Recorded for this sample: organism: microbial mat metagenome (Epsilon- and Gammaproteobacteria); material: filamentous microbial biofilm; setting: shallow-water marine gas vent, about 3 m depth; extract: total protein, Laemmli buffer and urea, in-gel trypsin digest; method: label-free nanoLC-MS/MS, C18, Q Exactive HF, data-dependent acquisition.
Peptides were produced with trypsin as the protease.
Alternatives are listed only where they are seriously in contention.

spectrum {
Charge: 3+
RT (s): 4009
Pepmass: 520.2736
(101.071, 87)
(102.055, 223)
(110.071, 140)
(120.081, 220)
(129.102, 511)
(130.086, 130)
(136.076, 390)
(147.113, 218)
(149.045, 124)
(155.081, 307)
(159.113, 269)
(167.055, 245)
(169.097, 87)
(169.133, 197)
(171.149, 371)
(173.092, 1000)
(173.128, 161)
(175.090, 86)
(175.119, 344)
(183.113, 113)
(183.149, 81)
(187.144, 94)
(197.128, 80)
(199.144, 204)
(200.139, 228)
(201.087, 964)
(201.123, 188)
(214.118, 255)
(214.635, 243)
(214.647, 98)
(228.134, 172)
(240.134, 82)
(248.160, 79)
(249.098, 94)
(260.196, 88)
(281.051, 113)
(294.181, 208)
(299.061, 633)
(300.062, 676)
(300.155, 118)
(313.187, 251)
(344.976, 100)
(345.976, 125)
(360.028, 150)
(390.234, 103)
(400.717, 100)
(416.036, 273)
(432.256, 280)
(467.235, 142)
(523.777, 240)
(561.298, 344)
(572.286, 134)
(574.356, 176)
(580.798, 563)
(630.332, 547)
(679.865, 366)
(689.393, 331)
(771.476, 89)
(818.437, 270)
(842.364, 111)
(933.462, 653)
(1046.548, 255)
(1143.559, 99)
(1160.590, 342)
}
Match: AEVVNLDEKESGIR
Match confidence: confident
Modifications: none; Calculated monoisotopic mass: 1557.7999 Da; Matched intensity: 55%; Measured neutral mass: 1557.799 Da; Stretches of unproven order: A1-E2, S11-I13
Peaks accounted for: 175.119 -> y1, 432.256 -> y4, 561.298 -> y5, 689.393 -> y6, 818.437 -> y7, 933.462 -> y8, 467.235 -> y8++, 1046.548 -> y9, 523.777 -> y9++, 1160.590 -> y10, 580.798 -> y10++, 630.332 -> y11++, 679.865 -> y12++, 201.087 -> b2, 300.155 -> b3, 400.717 -> y7-H2O++, 1143.559 -> y10-NH3, 572.286 -> y10-NH3++, 173.092 -> a2, 171.149 -> internal VV-CO, 199.144 -> internal VV, 200.139 -> internal NL-CO, 214.118 -> internal VN, 228.134 -> internal NL, 313.187 -> internal VVN, 102.055 -> E immonium